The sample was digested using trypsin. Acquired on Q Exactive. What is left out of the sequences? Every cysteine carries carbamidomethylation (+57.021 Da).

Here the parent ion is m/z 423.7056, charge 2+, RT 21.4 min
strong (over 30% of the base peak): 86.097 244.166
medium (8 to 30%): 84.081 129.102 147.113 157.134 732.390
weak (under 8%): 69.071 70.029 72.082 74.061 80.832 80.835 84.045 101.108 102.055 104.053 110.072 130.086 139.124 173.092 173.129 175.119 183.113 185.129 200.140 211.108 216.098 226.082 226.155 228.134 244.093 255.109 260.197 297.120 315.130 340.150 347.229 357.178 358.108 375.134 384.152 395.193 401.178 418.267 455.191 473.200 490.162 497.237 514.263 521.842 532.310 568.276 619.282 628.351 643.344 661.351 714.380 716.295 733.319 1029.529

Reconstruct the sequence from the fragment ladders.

The 2+ precursor at m/z 423.7056 corresponds to a neutral mass of 845.397 Da.

Here is the y series, read from the C-terminus and starting from water plus a proton (19.018):
y1 147.113: +128.095 = K
y2 244.166: +97.053 = P
y 619.282: +375.116 = a stretch that the mass alone does not identify
y 733.319: +114.037 = N
Going from the last y ion to the whole peptide (MH+): 113.08 = L/I

Series: b; read from: N-terminus; start: a proton (1.007):
b2 228.134: +227.127 = possibly A + R, or L/I + N, or Q + V (order not shown)
b3 357.178: +129.044 = E

Joining the ladders at b 357.178 and y 244.166: 246.07 = possibly D + M (order not shown)

That gives LNE<246.07>PK; these steps do not settle the rest. L = Leu or Ile.

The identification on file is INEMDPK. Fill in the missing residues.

246.07 = MD (calculated 246.067)
Whole peptide: calculated 845.395 Da, measured 845.397.

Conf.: very high
Peak annotations: imm(L/I) at 86.097; y2 at 244.166; y1 at 147.113; y1-H2O at 129.102; imm(K-NH3) at 84.081; y2-H2O at 226.155; y6 at 733.319; y1-NH3 at 130.086; NE internal at 244.093; b2 at 228.134; NE-H2O internal at 226.082; imm(K) at 101.108; b3-NH3 at 340.150; b2-NH3 at 211.108; NEMD internal at 490.162; y5 at 619.282; b3 at 357.178; a2 at 200.140; y6-NH3 at 716.295; NE-CO internal at 216.098; imm(E-H2O) at 84.045; imm(E) at 102.055; imm(M) at 104.053; NEM internal at 375.134
Apparently also in the isolation window: IAENASIK (2+), giving b2 at 185.129; y2 at 260.197; y3 at 347.229; y4 at 418.267; y5 at 532.310; y6 at 661.351; y7 at 732.390